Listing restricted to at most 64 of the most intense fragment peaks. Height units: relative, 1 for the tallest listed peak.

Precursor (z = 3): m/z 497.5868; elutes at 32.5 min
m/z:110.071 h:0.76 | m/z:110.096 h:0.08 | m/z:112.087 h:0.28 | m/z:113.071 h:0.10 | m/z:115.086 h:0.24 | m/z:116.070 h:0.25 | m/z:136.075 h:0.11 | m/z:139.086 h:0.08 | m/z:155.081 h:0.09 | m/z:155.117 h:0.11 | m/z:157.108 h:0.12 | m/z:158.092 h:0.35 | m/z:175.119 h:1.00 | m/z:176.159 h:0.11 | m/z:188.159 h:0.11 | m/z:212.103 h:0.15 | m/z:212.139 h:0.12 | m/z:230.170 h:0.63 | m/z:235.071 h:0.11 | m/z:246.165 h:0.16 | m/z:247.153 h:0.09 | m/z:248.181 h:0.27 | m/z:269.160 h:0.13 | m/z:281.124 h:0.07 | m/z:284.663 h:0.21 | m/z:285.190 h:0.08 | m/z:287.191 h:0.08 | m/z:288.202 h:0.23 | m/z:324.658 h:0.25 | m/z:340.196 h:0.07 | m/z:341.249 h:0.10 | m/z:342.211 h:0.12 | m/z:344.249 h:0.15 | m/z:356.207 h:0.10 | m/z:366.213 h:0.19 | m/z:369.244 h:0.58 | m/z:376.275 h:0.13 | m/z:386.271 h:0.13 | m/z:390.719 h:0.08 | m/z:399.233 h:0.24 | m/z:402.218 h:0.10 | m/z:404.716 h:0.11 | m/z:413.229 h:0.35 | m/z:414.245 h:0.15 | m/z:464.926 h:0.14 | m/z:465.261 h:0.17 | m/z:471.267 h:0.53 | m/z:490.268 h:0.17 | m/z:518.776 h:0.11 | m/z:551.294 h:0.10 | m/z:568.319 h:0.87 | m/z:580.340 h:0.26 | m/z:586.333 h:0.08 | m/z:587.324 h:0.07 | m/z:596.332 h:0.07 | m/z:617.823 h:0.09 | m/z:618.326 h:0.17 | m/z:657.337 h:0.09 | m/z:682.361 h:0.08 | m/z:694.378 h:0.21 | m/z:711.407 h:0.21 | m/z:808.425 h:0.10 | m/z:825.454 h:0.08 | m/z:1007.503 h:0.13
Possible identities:
  [TMT6plex]-RPNNNPGGS[Phospho]LR	confident, 99%
Mods: a TMT 6/10/11-plex tag on the N-terminus and phosphorylation on S9; Molecular formula: C55[13C]4H101N21[15N]O21P; Calculated mass: 1489.7354 Da; Precursor error: +2.1 ppm; Intensity explained: 55%; Backbone bonds with an ion: 7 of 10; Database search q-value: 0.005; Protein: E3 ubiquitin-protein ligase TRIP12 (TRIP12, Q14669); Residues: 4-14; Termini: one end was not made by the enzyme; Residues whose order the peaks leave open: P2-N4, P6-G7
Explained peaks: 112.09: immonium R-17, 155.08: int(PG), 157.11: y1-18, 158.09: y1-17, 175.12: y1, 212.10: int(PN), 230.17: cleaved tag, 284.66: y6-98^2, 288.20: y2, 356.21: b4^2, 386.27: b1, 404.72: b5-17^2, 413.23: b5^2, 414.25: y4-98, 464.93: p-98^3, 465.26: p-98^3 M+1, 471.27: y5-98, 490.27: b7^2, 518.78: b8^2, 568.32: y6-98, 580.34: b3-17, 682.36: y7-98, 694.38: b4-17, 711.41: b4, 808.43: b5-17, 825.45: b5, 1007.50: y10-98

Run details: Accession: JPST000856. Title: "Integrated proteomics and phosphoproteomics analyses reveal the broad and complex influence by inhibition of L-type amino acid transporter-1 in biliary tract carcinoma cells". Species of origin: Homo sapiens. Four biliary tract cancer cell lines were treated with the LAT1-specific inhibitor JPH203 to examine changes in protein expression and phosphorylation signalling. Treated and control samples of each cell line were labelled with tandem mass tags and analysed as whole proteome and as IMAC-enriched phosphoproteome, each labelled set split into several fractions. Digested with trypsin. Acquisition instrument: Q Exactive.